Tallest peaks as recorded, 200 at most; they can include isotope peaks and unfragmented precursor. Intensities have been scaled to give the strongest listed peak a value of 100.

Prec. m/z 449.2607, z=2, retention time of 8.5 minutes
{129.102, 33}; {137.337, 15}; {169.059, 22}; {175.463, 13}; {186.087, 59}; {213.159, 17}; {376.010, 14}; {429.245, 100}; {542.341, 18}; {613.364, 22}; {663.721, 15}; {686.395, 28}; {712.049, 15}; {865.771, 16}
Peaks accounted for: 429.245 (y4); 613.364 (y6); 186.087 (b2); 129.102 (y1-H2O); 169.059 (b2-NH3)
Rank 1: GQVAIPANK
Confidence: highly likely
Elemental formula: C39H68N12O12
Theoretical neutral mass: 896.5080 Da
Share of listed intensity explained: 61%
Backbone bonds with an ion: 3 of 8
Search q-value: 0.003
Protein: Phosphomethylpyrimidine synthase (thiC, A0A4P9C6L4)
Order not fixed by the main ion series: G1-Q2, A4-I5, P6-K9

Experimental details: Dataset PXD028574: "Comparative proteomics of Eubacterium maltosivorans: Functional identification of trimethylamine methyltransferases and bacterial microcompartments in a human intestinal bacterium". Sample species: Eubacterium maltosivorans. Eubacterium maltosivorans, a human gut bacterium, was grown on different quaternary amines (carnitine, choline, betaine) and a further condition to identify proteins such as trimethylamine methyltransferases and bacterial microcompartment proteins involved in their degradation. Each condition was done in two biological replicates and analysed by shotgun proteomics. Conditions of this sample: material: cells; medium: basal medium with 2.5 g/L peptone and 2.5 g/L yeast extract; time: late exponential phase. The sample was digested using trypsin. The mass spectrometer used was Orbitrap Exploris 480, with HCD as the fragmentation method.